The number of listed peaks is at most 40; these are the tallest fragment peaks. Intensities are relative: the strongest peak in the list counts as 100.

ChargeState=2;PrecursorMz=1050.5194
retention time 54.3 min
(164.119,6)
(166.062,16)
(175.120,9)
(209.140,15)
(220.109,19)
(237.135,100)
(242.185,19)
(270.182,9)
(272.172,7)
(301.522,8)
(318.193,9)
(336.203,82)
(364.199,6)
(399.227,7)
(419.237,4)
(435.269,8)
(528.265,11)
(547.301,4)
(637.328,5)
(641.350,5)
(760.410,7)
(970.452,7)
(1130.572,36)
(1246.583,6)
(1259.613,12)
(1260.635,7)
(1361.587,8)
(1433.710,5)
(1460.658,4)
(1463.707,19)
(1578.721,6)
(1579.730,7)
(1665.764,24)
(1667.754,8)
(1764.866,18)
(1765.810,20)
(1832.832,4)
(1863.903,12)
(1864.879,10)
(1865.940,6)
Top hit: VHVVSDGFEPSWNVQFPR, secure
Mods: none | Molecular formula: C97H138N26O27 | Intensity explained: 65% | Backbone bonds with an ion: 12 of 17 | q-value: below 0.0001 | Organism: Streptomyces peucetius | Order taken from the database: V1-H2, G7-F8, P10-W12, N13-V14
Fragment ions:
y1	175.12
y2	272.17
y3	419.24
y4	547.30
y6	760.41
y9	1130.57
y10	1259.61
y12	1463.71
y13	1578.72
y14	1665.76
y16	1863.90
b2	237.14
b3	336.20
b4	435.27
b6	637.33
b9	970.45
b3-H2O	318.19
a2	209.14
y13+i	1579.73

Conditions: Sample source (organism): Streptomyces peucetius subsp. caesius. Protease for the digest: trypsin. Measured on Q Exactive HF (HCD).